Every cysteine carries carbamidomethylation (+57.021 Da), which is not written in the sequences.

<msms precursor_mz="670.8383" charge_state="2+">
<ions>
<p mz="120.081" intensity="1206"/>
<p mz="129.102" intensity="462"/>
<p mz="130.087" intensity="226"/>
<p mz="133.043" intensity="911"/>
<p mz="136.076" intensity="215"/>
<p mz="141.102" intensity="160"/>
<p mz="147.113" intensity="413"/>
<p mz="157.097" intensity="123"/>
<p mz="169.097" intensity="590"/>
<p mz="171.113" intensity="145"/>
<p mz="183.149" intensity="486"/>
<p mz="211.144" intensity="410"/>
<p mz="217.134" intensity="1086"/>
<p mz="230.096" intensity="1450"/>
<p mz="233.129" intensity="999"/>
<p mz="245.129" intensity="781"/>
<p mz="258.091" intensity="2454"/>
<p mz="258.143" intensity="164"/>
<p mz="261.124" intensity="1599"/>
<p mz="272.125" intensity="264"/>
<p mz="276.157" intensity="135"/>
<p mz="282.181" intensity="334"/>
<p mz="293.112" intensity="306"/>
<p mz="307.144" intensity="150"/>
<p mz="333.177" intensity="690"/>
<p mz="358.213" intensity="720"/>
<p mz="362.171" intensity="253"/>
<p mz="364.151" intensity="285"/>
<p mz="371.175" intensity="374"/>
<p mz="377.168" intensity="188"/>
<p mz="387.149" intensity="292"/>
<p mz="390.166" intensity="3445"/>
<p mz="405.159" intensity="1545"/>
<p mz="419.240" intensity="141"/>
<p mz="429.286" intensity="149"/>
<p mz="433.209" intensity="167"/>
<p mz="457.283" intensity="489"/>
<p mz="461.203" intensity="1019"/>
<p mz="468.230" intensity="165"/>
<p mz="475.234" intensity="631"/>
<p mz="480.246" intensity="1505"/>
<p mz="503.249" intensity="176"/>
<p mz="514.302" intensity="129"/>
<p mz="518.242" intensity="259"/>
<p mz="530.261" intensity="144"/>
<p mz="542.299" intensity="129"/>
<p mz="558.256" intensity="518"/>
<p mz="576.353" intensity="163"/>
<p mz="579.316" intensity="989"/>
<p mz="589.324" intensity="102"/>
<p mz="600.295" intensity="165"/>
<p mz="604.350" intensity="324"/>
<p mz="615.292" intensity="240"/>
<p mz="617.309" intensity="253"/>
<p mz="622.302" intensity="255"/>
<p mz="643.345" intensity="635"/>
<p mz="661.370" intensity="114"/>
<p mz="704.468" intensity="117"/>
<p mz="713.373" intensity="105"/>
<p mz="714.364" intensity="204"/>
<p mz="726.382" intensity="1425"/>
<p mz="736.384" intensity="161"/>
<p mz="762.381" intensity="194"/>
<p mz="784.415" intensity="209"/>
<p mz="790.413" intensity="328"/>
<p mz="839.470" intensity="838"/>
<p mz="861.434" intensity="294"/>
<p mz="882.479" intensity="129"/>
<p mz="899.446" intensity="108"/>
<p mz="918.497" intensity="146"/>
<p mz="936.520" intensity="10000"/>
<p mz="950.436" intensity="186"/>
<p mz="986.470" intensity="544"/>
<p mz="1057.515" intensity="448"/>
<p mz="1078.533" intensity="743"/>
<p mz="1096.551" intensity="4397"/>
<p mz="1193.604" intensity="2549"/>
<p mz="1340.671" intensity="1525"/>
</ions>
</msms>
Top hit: FPCPLFVFGEK 0.99
Chemical formula: C66H93N13O15S
Theoretical neutral mass: 1339.6635 Da
Error: -1.1 ppm
Explained peaks:
mz,ion
120.081,imm F
129.102,y1-H2O
130.087,y1-NH3
133.043,imm C(cam)
147.113,y1
183.149,int. PL-CO
211.144,int. PL
217.134,a2
230.096,int. PC-CO
245.129,b2
258.091,int. PC
258.143,y2-H2O
276.157,y2
333.177,y3
358.213,int. PLF
371.175,int. CPL
377.168,a3
387.149,b3-H2O
405.159,b3
433.209,int. VFGE
457.283,int. PLFV
468.230,int. PCPL
480.246,y4
518.242,int. CPLF
579.316,y5
604.350,int. PLFVF
615.292,b5
661.370,int. PLFVFG
714.364,int. PCPLFV
726.382,y6
839.470,y7
861.434,b7
936.520,y8
1078.533,y9-H2O
1096.551,y9
1193.604,y10
1340.671,parent

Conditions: Species listed for the study: Spodoptera frugiperda and Trichoplusia ni. Sample conditions: strain: High Five; material: cells; extract: tryptic peptides, high pH reversed-phase prefractionated; method: MaxQuant Andromeda peak list, HCD FTMS. Peptides were produced with trypsin as the protease. Fragment m/z values are singly charged equivalents where a charge could be assigned, and as recorded otherwise.